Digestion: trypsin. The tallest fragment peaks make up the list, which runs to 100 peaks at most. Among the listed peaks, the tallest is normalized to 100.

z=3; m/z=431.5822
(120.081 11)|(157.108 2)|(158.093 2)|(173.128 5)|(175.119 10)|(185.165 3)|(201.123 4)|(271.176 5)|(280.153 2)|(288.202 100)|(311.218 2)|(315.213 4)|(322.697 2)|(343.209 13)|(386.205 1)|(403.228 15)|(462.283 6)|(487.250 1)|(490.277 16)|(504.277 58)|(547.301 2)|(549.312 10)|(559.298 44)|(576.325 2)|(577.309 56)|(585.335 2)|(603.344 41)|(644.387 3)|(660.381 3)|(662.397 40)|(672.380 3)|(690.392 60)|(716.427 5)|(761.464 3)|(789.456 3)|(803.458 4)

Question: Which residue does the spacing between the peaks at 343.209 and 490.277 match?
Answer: Taking the difference yields 147.068, in agreement with phenylalanine (F), residue mass 147.068.

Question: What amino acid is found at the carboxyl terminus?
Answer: Arginine [R].

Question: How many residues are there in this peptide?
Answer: 11 residues in total.

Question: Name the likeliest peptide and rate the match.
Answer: RSVFSLVTDLR 99%

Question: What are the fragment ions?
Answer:
- immonium F, 120.08
- y1-H2O, 157.11
- y1-NH3, 158.09
- internal SL-CO, 173.13
- y1, 175.12
- internal SL, 201.12
- y2-NH3, 271.18
- b5-H2O 2+, 280.15
- y2, 288.20
- a3, 315.21
- b3, 343.21
- y3-NH3, 386.21
- y3, 403.23
- a4, 462.28
- y4-NH3, 487.25
- b4, 490.28
- y4, 504.28
- a5, 549.31
- b5-H2O, 559.30
- b5, 577.31
- y5-H2O, 585.34
- y5, 603.34
- a6, 662.40
- b6-H2O, 672.38
- b6, 690.39
- y6, 716.43
- a7, 761.46
- b7, 789.46
- y7, 803.46

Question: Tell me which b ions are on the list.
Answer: b3, b4, b5, b6 and b7.

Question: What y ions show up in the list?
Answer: y1, y2, y3, y4, y5, y6 and y7.

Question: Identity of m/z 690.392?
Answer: m/z 690.392 = b6; the first 6 residues (RSVFSL), charge 1+.

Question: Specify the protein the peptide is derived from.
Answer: DEAD/DEAH box helicase (SMACR_01134, A0A8S8ZM46), residues 1091 to 1101.